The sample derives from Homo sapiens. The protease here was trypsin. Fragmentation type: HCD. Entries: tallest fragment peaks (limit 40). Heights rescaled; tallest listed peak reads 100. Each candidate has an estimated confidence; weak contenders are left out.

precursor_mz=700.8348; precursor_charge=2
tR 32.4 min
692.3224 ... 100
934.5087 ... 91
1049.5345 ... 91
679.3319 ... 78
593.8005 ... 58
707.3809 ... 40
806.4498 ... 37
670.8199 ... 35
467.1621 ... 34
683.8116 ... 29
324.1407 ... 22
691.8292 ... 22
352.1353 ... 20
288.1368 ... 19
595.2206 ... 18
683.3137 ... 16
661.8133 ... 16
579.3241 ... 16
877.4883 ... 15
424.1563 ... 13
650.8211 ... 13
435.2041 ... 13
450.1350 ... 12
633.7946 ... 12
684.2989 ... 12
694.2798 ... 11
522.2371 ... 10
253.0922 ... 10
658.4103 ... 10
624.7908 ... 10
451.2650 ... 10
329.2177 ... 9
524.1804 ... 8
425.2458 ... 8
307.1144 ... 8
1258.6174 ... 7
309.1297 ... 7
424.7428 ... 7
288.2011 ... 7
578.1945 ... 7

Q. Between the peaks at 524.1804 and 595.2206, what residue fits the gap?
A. It works out to 71.0402, which fits alanine (A) (residue mass 71.0371).

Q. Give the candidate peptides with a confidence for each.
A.
1. (carb)-GNHDGAVQQYIR 99%

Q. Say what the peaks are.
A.
253.0922 internal HD
288.2011 y2
324.1407 a3
352.1353 b3
424.1563 internal NHDG
450.1350 b4-NH3
451.2650 y3
467.1621 b4
524.1804 b5
578.1945 b6-NH3
579.3241 y4
593.8005 y10++
595.2206 b6
650.8211 y11++
691.8292 p-H2O++
692.3224 p-NH3++
707.3809 y5
806.4498 y6
877.4883 y7
934.5087 y8
1049.5345 y9